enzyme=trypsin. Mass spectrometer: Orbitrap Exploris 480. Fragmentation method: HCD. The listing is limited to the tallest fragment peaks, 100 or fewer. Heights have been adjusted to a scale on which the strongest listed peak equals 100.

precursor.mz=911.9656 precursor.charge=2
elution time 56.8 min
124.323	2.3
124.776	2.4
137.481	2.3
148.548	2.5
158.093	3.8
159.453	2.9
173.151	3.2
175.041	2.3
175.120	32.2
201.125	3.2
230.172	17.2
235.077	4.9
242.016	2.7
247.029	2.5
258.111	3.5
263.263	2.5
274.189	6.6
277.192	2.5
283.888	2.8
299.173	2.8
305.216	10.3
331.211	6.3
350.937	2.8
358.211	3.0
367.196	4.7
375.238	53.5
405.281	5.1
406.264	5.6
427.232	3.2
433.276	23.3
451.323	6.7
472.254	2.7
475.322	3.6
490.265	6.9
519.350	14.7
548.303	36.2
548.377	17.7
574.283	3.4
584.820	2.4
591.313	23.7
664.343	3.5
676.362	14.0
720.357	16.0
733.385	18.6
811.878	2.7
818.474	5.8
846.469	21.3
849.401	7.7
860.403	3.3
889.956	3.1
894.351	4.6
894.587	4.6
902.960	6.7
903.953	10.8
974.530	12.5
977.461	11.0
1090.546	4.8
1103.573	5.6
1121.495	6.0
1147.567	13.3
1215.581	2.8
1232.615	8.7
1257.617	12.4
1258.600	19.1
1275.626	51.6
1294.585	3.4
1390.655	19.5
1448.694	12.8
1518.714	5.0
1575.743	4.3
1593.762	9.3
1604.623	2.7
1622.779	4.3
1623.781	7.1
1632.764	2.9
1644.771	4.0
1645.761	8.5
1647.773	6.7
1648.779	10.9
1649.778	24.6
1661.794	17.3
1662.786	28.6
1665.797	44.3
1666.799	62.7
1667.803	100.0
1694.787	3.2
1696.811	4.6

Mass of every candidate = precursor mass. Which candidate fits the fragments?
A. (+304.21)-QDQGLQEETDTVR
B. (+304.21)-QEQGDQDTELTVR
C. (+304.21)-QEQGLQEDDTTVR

A

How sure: near certain, 99%
Annotation:
m/z 175.120: y1
m/z 274.189: y2
m/z 375.238: y3
m/z 490.265: y4
m/z 591.313: y5
m/z 720.357: y6
m/z 849.401: y7
m/z 977.461: y8
m/z 1090.546: y9
m/z 1147.567: y10
m/z 574.283: y10^2
m/z 1275.626: y11
m/z 1390.655: y12
m/z 433.276: b1
m/z 548.303: b2
m/z 676.362: b3
m/z 733.385: b4
m/z 846.469: b5
m/z 974.530: b6
m/z 1103.573: b7
m/z 1232.615: b8
m/z 1448.694: b10
m/z 158.093: y1-NH3
m/z 358.211: y3-NH3
m/z 472.254: y4-H2O
m/z 1257.617: y11-H2O
m/z 1258.600: y11-NH3
m/z 1215.581: b8-NH3
m/z 405.281: a1
m/z 818.474: a5
m/z 902.960: precursor-H2O^2
m/z 201.125: internal TV
m/z 258.111: internal QE
m/z 299.173: internal QGL
m/z 427.232: internal QGLQ
m/z 305.216: whole tag